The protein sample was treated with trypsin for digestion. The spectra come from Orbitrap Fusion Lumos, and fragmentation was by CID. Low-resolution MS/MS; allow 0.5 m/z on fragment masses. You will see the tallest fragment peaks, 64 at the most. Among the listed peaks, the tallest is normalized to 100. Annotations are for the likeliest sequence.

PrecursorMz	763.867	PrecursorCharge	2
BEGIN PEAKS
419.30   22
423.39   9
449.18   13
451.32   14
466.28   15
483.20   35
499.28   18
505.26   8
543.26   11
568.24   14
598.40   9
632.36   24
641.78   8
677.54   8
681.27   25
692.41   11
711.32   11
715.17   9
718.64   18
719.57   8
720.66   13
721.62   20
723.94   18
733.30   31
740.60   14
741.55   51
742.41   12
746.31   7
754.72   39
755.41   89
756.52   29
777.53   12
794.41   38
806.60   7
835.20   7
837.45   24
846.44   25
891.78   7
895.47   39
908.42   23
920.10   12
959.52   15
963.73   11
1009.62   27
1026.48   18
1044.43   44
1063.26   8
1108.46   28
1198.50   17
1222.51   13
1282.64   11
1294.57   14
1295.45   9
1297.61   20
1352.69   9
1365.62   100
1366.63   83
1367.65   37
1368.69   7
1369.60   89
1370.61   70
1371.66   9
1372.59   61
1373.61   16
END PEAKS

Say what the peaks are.
419.30 b1, 466.28 y5-NH3, 483.20 y5, 568.24 b2, 632.36 y6, 681.27 b3, 733.30 y7, 754.72 precursor-H2O²⁺, 794.41 b4, 846.44 y8, 895.47 b5, 959.52 y9, 1026.48 b6-H2O, 1044.43 b6, 1108.46 y10, 1198.50 b8, 1352.69 b10

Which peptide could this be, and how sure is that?
(+304.21)-NC(+45.99)LLTC(+45.99)PGPGR
Assignment confidence: almost certain, 99%
Alternative assignments: none